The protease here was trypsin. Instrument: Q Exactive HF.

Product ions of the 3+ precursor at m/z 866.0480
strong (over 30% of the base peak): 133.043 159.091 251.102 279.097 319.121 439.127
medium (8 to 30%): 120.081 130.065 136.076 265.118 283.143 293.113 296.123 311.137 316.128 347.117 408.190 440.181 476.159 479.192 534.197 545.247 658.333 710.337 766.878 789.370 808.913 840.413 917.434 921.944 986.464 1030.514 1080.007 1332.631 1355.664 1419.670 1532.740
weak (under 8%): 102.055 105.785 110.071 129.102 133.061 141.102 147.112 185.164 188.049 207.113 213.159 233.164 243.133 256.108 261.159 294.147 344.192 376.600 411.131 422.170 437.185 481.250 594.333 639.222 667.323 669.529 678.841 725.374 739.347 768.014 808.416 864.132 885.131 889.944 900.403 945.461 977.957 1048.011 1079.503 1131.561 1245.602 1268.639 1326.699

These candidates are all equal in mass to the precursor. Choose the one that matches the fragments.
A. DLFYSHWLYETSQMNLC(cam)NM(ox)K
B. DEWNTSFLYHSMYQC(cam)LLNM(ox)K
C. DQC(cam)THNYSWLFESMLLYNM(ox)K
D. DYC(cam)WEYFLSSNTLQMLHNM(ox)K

D; DYC(cam)WEYFLSSNTLQMLHNM(ox)K.

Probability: 0.99
Annotation: 102.055: imm. E | 110.071: imm. H | 120.081: imm. F | 129.102: y1-H2O | 133.043: imm. C(cam) | 136.076: imm. Y | 147.112: y1 | 159.091: imm. W | 233.164: internal FL-CO | 251.102: a2 | 261.159: internal FL | 265.118: internal EY-CO | 279.097: b2 | 283.143: internal YF-CO | 293.113: internal EY | 294.147: y2 | 311.137: internal YF | 316.128: internal WE | 319.121: internal C(cam)W-CO | 344.192: y3-CH4SO | 347.117: internal C(cam)W | 408.190: y3 | 411.131: a3 | 422.170: internal EYF-H2O | 439.127: b3 | 440.181: internal EYF | 476.159: internal C(cam)WE | 479.192: internal WEY | 481.250: y4-CH4SO | 545.247: y4 | 594.333: y5-CH4SO | 639.222: internal YC(cam)WE | 658.333: y5 | 710.337: y12++ | 725.374: y6-CH4SO | 766.878: y13++ | 789.370: y6 | 808.416: y14-CH4SO++ | 840.413: y14++ | 889.944: y15-CH4SO++ | 900.403: y7-NH3 | 917.434: y7 | 921.944: y15++ | 977.957: y16-NH3++ | 986.464: y16++ | 1030.514: y8 | 1079.503: y17++ | 1131.561: y9 | 1245.602: y10 | 1268.639: y11-CH4SO | 1332.631: y11 | 1355.664: y12-CH4SO | 1419.670: y12 | 1532.740: y13